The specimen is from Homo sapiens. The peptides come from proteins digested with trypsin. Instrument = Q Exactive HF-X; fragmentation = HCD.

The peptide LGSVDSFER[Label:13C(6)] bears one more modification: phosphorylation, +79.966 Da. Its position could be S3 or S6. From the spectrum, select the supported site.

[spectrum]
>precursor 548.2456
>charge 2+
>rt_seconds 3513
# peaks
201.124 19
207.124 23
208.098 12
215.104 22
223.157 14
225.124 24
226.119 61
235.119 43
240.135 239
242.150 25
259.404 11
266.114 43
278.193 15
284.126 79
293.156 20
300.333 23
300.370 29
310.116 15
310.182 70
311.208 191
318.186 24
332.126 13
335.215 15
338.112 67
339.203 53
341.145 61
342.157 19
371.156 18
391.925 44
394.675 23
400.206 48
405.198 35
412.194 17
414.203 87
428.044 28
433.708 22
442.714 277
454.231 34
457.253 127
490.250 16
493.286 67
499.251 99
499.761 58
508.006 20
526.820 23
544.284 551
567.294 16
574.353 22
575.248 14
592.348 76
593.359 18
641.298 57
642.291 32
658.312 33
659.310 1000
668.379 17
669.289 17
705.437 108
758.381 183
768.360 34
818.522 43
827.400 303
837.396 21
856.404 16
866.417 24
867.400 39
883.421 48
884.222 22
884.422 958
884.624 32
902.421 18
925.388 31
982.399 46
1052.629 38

The modification lies on S3, hence LGS[Phospho]VDSFER[Label:13C(6)]. There is a fit between y4 at 544.284, y5 at 659.310 and y6 at 758.381 and S3, and none between y4 at 544.284, y5 at 659.310 and y6 at 758.381 and S6.

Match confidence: near certain, 99%
Interpreted peaks: 215.104 is VD internal | 240.135 is b3-H3PO4 | 293.156 is y2-NH3 | 310.116 is a3 | 310.182 is y2 | 338.112 is b3 | 339.203 is b4-H3PO4 | 414.203 is y7-H3PO4++ | 442.714 is y8-H3PO4++ | 454.231 is b5-H3PO4 | 457.253 is y3 | 544.284 is y4 | 641.298 is y5-H2O | 659.310 is y5 | 758.381 is y6 | 827.400 is y7-H3PO4 | 884.422 is y8-H3PO4 | 982.399 is y8